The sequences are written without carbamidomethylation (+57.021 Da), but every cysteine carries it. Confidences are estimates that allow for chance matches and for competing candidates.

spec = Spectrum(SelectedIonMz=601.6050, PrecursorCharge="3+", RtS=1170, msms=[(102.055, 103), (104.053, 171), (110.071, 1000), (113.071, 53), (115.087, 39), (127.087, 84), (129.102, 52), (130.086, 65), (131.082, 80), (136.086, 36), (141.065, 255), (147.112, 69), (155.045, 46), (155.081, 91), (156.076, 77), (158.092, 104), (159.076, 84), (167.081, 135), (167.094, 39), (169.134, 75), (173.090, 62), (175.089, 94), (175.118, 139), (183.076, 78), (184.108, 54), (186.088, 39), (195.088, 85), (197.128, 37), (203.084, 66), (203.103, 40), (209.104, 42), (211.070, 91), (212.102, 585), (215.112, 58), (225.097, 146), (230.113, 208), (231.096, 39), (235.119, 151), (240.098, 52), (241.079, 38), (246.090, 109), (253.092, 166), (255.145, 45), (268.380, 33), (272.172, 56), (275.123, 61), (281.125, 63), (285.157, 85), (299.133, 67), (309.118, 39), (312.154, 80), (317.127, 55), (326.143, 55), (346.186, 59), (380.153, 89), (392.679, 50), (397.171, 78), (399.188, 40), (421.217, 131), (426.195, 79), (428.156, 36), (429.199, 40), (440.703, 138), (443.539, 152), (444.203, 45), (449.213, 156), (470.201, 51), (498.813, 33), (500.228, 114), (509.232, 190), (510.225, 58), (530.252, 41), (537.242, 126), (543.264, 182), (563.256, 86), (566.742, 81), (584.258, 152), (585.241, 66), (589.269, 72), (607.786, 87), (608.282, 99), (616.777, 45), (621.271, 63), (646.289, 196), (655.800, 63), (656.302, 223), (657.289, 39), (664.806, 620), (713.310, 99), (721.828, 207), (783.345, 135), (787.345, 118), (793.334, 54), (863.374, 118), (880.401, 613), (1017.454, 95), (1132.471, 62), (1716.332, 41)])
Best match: GTAMNPVDHPHGGGEGRN 0.99
Mods: none
Molecular formula: C72H111N27O26S
Error: +1.0 ppm
Share of listed intensity explained: 59%
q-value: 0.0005
Observed mass: 1801.793 Da
Stretches of unproven order: G1-T2, N5-V7, G13-E15, G16-N18
Peak annotations: 102.055 -> immonium E | 104.053 -> immonium M | 110.071 -> immonium H | 131.082 -> a2 | 141.065 -> b2-H2O | 155.081 -> int. TA-H2O | 159.076 -> b2 | 169.134 -> int. PV-CO | 173.090 -> int. TA | 175.089 -> int. AM-CO | 195.088 -> int. HG | 197.128 -> int. PV | 203.084 -> int. AM | 212.102 -> b3-H2O | 225.097 -> int. DH-CO | 230.113 -> b3 | 235.119 -> int. HP | 246.090 -> int. MN | 253.092 -> int. DH | 312.154 -> int. PVD | 317.127 -> int. AMN | 346.186 -> y3 | 426.195 -> int. NPVD | 429.199 -> int. HPHG | 440.703 -> y9^2 | 449.213 -> int. PVDH | 500.228 -> y10-H2O^2 | 509.232 -> y10^2 | 566.742 -> y11^2 | 589.269 -> y6 | 646.289 -> y7 | 656.302 -> y13-NH3^2 | 713.310 -> y14-NH3^2 | 721.828 -> y14^2 | 783.345 -> y8 | 787.345 -> y15^2 | 863.374 -> y9-NH3 | 880.401 -> y9 | 1017.454 -> y10 | 1132.471 -> y11

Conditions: Peptides were generated by digestion with trypsin. The instrument was Q Exactive HF, and the fragmentation method was HCD.